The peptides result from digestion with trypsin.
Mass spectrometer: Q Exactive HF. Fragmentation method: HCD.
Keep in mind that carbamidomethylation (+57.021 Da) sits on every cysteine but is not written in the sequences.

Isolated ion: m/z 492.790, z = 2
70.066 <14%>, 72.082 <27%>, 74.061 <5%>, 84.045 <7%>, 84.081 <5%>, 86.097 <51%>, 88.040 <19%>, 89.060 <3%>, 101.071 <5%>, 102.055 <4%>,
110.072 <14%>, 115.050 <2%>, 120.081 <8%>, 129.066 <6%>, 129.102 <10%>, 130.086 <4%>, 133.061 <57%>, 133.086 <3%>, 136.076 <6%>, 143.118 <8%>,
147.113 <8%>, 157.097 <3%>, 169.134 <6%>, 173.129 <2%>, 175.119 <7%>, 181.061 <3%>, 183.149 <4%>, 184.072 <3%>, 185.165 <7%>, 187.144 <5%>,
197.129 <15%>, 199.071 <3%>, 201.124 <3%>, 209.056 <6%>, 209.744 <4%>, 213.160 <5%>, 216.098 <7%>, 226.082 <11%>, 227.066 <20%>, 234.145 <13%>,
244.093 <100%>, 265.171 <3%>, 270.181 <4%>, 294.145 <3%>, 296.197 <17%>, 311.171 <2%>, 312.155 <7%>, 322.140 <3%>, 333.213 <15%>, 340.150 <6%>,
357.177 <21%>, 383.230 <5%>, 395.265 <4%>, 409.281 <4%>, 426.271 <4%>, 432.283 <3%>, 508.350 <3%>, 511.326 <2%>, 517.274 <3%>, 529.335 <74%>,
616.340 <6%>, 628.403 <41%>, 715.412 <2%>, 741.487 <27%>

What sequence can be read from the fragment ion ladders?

For precursor m/z 492.790 and charge 2+: neutral mass 983.565 Da.

y series, C-terminal residue first, counted from water plus a proton (19.018):
y1 147.113: +128.095 = K
y2 234.145: +87.032 = S
y3 333.213: +99.068 = V
y4 432.283: +99.070 = V
y5 529.335: +97.052 = P
y6 628.403: +99.068 = V
y7 741.487: +113.084 = L/I
Taking the last y ion from MH+ leaves 243.09 = a gap that could be D + Q, or E + N, or G + W

Here is the b series, read from the N-terminus and starting from a proton (1.007):
b2 244.093: +243.086 = a gap that could be D + Q, or E + N, or G + W
b3 357.177: +113.084 = L/I

Reading, N- to C-terminus: [243.086]LVPVVSK (unresolved stretches are given as masses). I and L are not distinguished.

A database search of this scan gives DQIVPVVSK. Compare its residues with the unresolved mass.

- DQ: calculated 243.086, observed 243.086
Peptide mass: 983.565 Da (calculated).

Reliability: almost certain, 99%
Assignments:
imm. P 70.066
imm. V 72.082
imm. Q-17 84.045
imm. K-17 84.081
imm. L/I 86.097
a1 88.040
imm. Q 101.071
y1-18 129.102
y1-17 130.086
y1 147.113
int. VP-28 169.134
int. IV-28 185.165
int. VP 197.129
int. IV 213.160
a2 216.098
b2-18 226.082
b2-17 227.066
y2 234.145
b2 244.093
y5^2+ 265.171
int. VPV 296.197
y3 333.213
b3-17 340.150
b3 357.177
int. PVVS 383.230
int. VPVV 395.265
int. IVPV 409.281
y8-18^2+ 426.271
y4 432.283
y5-18 511.326
y5 529.335
y6 628.403
y7 741.487